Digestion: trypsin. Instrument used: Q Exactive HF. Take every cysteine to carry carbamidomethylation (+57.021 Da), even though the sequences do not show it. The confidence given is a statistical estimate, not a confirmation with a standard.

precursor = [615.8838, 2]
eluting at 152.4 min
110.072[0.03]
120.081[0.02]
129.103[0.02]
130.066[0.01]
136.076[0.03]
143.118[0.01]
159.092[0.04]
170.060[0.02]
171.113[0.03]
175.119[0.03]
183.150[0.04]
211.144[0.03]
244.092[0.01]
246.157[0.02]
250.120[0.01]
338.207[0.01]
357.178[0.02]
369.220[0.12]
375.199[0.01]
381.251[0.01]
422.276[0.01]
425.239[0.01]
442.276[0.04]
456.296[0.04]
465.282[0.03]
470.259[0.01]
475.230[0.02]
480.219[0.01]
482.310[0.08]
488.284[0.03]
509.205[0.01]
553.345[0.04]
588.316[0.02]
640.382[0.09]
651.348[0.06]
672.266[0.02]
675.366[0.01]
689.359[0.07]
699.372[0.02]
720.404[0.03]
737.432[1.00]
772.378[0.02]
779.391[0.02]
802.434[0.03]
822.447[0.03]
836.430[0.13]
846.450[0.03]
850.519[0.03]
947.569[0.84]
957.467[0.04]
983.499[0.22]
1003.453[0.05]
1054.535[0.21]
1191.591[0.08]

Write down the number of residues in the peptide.
12 residues.

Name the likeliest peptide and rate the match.
AVLPIPSAPPLR (high, 99%)

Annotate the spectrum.
- a(2), 143.118
- b(2), 171.113
- y(1), 175.119
- internal LP-CO, 183.150
- internal LP, 211.144
- y(7)++, 369.220
- b(4), 381.251
- y(4)-NH3, 465.282
- y(4), 482.310
- y(5), 553.345
- y(6), 640.382
- y(7)-NH3, 720.404
- y(7), 737.432
- y(8), 850.519
- y(9), 947.569

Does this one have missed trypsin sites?
None present.

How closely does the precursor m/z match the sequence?
Theory gives m/z 615.8821; the error is then +2.8 ppm.

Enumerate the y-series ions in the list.
y1, y4, y5, y6, y7, y8 and y9.

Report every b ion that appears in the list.
b2 and b4.